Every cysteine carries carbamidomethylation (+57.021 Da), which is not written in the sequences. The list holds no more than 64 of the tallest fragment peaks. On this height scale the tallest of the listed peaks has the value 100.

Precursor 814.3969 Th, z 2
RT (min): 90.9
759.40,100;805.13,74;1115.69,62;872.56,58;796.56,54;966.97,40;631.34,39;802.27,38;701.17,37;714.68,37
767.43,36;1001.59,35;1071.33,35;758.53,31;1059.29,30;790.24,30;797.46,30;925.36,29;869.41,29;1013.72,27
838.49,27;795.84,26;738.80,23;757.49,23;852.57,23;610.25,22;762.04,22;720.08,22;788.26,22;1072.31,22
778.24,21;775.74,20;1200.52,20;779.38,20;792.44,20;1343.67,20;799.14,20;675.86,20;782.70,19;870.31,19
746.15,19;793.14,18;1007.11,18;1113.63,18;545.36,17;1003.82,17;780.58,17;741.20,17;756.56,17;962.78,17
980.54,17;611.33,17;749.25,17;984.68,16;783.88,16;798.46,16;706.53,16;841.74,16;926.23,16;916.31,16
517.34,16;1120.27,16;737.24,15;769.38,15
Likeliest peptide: GNIDLNEIQNDLNR
Match confidence: 90%
Not ruled out: -
Mass error: -10.4 ppm; Intensity explained: 29%; Protein match: SAP domain protein (NWMN_2053, A0A0H3KI24); Residues: 226-239; Precursor neutral mass: 1626.779 Da; Stretches of unproven order: G1-I3, D4-L5, D11-R14
Annotation: 517.34 is y4, 610.25 is b6-17, 631.34 is y5, 759.40 is y6, 805.13 is precursor-18^2+, 869.41 is b8, 870.31 is b8 isotope, 872.56 is y7, 980.54 is b9-17, 1001.59 is y8, 1115.69 is y9, 1343.67 is y11

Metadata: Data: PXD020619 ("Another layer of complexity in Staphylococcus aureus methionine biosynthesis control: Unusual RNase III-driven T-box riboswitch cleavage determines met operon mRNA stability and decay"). The origin of the sample is Staphylococcus aureus subsp. aureus str. Newman. Digested with trypsin. Acquired with CID fragmentation. Low-resolution MS/MS; allow 0.5 m/z on fragment masses.